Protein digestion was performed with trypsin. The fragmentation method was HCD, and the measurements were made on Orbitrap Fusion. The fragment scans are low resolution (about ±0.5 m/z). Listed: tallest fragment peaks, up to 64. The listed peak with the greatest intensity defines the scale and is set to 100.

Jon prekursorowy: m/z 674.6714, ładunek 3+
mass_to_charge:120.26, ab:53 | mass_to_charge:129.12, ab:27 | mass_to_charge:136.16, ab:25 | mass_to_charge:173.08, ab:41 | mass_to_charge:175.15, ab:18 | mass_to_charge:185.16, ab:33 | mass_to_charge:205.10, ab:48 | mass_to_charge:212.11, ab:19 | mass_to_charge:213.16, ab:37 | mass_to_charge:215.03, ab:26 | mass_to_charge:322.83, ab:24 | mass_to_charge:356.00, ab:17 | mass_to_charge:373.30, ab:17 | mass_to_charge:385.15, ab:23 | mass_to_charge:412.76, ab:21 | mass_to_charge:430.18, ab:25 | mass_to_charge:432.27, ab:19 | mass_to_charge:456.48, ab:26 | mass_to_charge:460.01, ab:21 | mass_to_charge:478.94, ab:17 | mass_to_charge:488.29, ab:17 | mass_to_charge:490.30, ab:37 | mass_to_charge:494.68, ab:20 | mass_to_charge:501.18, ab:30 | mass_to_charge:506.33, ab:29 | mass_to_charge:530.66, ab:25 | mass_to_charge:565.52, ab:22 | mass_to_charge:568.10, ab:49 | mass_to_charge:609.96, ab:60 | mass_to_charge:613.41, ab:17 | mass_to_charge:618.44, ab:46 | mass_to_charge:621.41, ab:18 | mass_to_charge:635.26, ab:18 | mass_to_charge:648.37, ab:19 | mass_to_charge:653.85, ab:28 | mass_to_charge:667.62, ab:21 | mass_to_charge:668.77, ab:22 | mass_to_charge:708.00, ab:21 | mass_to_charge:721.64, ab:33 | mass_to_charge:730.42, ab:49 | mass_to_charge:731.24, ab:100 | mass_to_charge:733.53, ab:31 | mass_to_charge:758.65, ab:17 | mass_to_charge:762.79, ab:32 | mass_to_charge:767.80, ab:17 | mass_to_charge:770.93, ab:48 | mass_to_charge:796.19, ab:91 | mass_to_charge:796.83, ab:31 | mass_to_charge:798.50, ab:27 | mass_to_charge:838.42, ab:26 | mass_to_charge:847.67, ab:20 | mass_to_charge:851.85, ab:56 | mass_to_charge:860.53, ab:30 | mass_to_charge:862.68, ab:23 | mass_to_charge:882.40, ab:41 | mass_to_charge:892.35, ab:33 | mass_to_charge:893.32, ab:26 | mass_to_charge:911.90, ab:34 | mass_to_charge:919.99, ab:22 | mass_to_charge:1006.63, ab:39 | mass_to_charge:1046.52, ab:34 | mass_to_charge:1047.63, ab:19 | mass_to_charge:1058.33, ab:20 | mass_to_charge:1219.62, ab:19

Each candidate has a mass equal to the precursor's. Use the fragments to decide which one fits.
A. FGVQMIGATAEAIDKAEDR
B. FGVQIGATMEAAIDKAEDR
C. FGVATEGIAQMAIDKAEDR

FGVQMIGATAEAIDKAEDR, choice A. The counts of b and y ions that match are 10 for A, 8 for B and 5 for C.

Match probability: 99%
Fragment assignments:
- 120.26: immonium F
- 175.15: y1
- 205.10: b2
- 432.27: b4
- 490.30: y4
- 609.96: y11^2
- 618.44: y5
- 668.77: parent-18^3
- 730.42: y14^2
- 733.53: y6 or b7
- 796.19: y15^2
- 1046.52: y9
- 1047.63: y9 M+1